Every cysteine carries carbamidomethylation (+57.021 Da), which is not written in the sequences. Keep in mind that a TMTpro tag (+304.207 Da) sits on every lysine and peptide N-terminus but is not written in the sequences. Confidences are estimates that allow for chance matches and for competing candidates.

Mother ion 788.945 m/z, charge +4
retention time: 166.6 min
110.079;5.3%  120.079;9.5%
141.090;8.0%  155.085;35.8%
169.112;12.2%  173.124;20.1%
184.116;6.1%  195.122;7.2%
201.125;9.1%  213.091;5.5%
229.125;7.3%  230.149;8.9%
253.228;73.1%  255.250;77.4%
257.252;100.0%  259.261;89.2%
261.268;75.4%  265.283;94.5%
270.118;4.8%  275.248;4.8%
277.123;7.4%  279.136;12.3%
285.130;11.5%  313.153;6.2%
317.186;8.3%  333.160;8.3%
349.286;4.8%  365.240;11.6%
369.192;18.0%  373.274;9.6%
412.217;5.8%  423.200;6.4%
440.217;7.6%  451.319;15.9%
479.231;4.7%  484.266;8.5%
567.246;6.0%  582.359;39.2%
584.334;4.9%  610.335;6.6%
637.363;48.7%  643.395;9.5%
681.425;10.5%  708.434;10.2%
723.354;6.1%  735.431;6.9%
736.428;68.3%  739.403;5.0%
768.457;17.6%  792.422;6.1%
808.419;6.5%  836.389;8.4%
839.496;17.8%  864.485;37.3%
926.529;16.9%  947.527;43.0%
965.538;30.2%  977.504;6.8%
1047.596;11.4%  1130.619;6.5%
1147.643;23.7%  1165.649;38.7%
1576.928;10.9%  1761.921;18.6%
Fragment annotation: 451.319 [y1] | 582.359 [y2] | 681.425 [y3] | 768.457 [y4] | 839.496 [y5] | 926.529 [y6] | 1761.921 [y15] | 637.363 [b4] | 736.428 [b5] | 864.485 [b6] | 965.538 [b7] | 1165.649 [b9] | 947.527 [b7-H2O] | 1147.643 [b9-H2O] | 708.434 [a5] | 120.079 [Imm-F]
Proposed sequence: FAGGVQTVTLIPGDGIGPEISASVMK
Posterior probability: 90%
Other candidates: nothing close
Modified residues: only the fixed ones
Molecular formula: C129[13C]14H236N30[15N]4O42S
Monoisotopic mass: 3151.7448 Da
Share of listed intensity explained: 34%
Backbone bonds with an ion: 12 of 25
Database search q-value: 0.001
Cleavage: one end was not made by the enzyme

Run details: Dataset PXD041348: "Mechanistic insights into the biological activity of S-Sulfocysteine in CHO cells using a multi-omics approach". Source species: Cricetulus griseus. The study examines how S-sulfocysteine, a cysteine derivative used in feeds, is taken up and metabolized by antibody-producing CHO-K1 GS cells during a fed-batch process. Cells fed cysteine or S-sulfocysteine were sampled over culture days for metabolomics and TMT-based proteomics. These runs are high-pH fractions of one TMT-multiplexed day-10 proteome sample. Experimental condition: run type: fraction series; strain: CHO-K1 GS; material: cells; extract: tryptic peptides, high pH reversed-phase fraction; fraction: fraction 4. Enzyme used for proteolysis: trypsin. Acquisition was done on timsTOF Pro.